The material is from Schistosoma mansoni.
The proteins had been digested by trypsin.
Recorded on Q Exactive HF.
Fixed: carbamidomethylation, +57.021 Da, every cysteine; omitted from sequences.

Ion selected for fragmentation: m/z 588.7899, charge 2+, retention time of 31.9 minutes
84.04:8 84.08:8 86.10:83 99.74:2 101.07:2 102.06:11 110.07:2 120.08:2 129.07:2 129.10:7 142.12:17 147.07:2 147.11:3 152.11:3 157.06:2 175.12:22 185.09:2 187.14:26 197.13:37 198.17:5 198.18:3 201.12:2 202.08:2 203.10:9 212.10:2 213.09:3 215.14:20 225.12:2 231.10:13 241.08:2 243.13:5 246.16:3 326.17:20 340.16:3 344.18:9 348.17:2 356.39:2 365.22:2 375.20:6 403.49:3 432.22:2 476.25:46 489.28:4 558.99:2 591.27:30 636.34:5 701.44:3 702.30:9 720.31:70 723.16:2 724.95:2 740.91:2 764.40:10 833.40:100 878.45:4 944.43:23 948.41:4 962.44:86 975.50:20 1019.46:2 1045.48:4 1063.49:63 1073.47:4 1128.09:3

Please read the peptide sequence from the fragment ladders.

The neutral mass calculated from the precursor m/z 588.7899 and charge 2+ is 1175.565 Da.

y series from the C-terminal end, starting value H2O + H+ (19.018):
y1 175.12: +156.10 = R
y3 375.20: +200.08 = a gap that fits A + E (order open)
y4 476.25: +101.05 = T
y5 591.27: +115.02 = D
y6 720.31: +129.04 = E
y7 833.40: +113.09 = L/I
y8 962.44: +129.04 = E
y9 1063.49: +101.05 = T
Taking the last y ion from MH+ leaves 113.08 = L/I

In the b series, reading runs from the N-terminus and begins at a proton (1.007):
b2 215.14: +214.13 = a gap that fits L/I + T (order open)
b3 344.18: +129.04 = E

The steps fix LTELEDT<200.08>R, where a mass stands for residues that they leave open. Read L as L or I.

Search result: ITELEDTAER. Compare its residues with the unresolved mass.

200.08 Da is AE, whose residues add up to 200.080.
Whole peptide: calculated 1175.567 Da, measured 1175.565.

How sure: 99%
Annotated peaks: 84.04 is imm. E-H2O | 86.10 is imm. L/I | 102.06 is imm. E | 175.12 is y1 | 187.14 is a2 | 197.13 is b2-H2O | 203.10 is int(TE-CO) | 213.09 is int(TE-H2O) | 215.14 is b2 | 225.12 is int(EL-H2O) | 231.10 is int(TE) | 243.13 is int(EL) | 326.17 is b3-H2O | 344.18 is b3 | 375.20 is y3 | 476.25 is y4 | 591.27 is y5 | 702.30 is y6-H2O | 720.31 is y6 | 833.40 is y7 | 944.43 is y8-H2O | 962.44 is y8 | 1045.48 is y9-H2O | 1063.49 is y9